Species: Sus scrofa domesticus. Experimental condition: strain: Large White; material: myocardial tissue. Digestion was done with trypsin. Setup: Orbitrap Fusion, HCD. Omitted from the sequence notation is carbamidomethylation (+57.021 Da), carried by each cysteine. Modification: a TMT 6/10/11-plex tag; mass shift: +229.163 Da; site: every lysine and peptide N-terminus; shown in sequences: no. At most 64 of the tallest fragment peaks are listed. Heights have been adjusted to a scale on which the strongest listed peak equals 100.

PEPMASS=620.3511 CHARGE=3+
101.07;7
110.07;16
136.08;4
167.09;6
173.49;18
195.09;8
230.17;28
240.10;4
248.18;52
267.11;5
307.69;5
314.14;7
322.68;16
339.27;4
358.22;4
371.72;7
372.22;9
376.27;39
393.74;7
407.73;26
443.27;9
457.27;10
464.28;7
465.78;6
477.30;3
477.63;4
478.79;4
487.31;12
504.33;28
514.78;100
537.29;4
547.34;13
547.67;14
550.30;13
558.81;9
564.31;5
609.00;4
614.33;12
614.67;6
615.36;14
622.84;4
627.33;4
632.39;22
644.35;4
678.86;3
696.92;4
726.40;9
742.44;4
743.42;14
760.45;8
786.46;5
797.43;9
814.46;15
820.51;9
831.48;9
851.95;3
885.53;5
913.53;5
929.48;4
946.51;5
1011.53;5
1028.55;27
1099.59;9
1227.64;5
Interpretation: REEVAVDAQQQK, 99%
Mods: only the fixed ones; Precursor error: +0.0 ppm; Backbone bonds with an ion: 9 of 11; Observed mass: 1858.031 Da
Assigned peaks: 101.07 -> immonium Q, 230.17 -> cleaved tag, 322.68 -> b3^2+, 372.22 -> b4^2+, 376.27 -> y1, 407.73 -> b5^2+, 457.27 -> b6^2+, 487.31 -> y2-NH3, 504.33 -> y2, 514.78 -> b7^2+, 550.30 -> b8^2+, 558.81 -> y8^2+, 614.33 -> b9^2+, 614.67 -> prec-NH3^3+, 615.36 -> y3-NH3, 627.33 -> b3-NH3, 632.39 -> y3, 644.35 -> b3, 726.40 -> b4-NH3, 742.44 -> y4-H2O, 743.42 -> b4, 760.45 -> y4, 786.46 -> a5, 797.43 -> b5-NH3, 814.46 -> b5, 831.48 -> y5, 885.53 -> a6, 913.53 -> b6, 929.48 -> y6-NH3, 946.51 -> y6, 1011.53 -> b7-NH3, 1028.55 -> b7, 1099.59 -> b8, 1227.64 -> b9